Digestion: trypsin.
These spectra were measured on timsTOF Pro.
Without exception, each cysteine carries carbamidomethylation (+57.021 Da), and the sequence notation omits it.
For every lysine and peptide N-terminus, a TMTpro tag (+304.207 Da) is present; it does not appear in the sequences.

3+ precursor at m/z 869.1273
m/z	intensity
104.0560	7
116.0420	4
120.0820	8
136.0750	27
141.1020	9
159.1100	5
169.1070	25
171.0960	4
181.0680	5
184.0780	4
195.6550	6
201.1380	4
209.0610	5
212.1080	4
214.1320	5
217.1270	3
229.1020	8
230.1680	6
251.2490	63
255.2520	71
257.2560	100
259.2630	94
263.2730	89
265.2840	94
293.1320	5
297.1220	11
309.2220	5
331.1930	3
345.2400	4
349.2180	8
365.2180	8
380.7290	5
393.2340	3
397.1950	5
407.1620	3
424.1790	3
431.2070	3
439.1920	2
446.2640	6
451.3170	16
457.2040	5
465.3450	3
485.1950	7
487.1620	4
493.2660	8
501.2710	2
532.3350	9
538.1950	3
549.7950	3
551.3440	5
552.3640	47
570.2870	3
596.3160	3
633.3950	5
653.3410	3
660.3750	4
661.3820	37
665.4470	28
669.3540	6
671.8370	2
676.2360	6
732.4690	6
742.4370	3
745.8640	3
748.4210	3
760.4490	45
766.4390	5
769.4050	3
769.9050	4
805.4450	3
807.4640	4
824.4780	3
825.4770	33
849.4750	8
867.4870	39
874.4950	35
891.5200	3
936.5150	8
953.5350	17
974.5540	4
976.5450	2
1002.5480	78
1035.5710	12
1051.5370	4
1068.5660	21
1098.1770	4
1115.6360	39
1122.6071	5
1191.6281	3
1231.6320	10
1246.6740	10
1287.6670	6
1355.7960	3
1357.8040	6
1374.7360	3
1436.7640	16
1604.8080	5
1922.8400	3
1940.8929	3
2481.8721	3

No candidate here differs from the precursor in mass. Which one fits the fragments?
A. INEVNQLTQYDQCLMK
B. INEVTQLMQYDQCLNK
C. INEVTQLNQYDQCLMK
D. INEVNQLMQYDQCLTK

Choice D, INEVNQLMQYDQCLTK. b and y ion matches: 8 for A, 4 for B, 4 for C and 17 for D.

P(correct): 99%
Peak annotations:
m/z 451.3170: y1
m/z 552.3640: y2
m/z 665.4470: y3
m/z 825.4770: y4
m/z 953.5350: y5
m/z 1068.5660: y6
m/z 1231.6320: y7
m/z 745.8640: y9^2+
m/z 532.3350: b2
m/z 661.3820: b3
m/z 760.4490: b4
m/z 874.4950: b5
m/z 1002.5480: b6
m/z 1115.6360: b7
m/z 1246.6740: b8
m/z 1374.7360: b9
m/z 1940.8929: b13
m/z 807.4640: y4-H2O
m/z 936.5150: y5-NH3
m/z 1051.5370: y6-NH3
m/z 671.8370: y8-NH3^2+
m/z 742.4370: b4-H2O
m/z 633.3950: a3
m/z 974.5540: a6
m/z 457.2040: int NEVN
m/z 538.1950: int MQYD
m/z 136.0750: immonium Y